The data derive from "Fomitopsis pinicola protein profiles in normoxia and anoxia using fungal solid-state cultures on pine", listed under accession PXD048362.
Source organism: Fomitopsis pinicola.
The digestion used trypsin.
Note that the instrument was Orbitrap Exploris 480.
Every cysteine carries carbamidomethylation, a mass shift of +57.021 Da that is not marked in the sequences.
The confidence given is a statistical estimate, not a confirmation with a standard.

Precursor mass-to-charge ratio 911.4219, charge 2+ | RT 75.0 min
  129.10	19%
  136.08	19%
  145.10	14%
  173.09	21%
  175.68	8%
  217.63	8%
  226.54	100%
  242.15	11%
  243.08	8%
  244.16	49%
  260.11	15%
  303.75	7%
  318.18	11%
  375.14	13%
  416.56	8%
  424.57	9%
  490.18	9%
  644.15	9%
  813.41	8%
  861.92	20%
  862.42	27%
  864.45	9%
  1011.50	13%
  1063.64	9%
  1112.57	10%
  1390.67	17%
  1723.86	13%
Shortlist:
  TAMQDYTFSDGTFIPK [90%]
Precursor error: +0.1 ppm
Share of listed intensity explained: 39%
Cleavages seen: 6 of 15
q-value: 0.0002
Source protein: Cytochrome P450 (FOMPIDRAFT_1118911, S8EBB4)
Fragment ions:
m/z 129.10: y1-H2O
m/z 136.08: immonium Y
m/z 145.10: a2
m/z 173.09: b2
m/z 244.16: y2
m/z 375.14: internal MQD
m/z 864.45: y8
m/z 1011.50: y9
m/z 1112.57: y10
m/z 1390.67: y12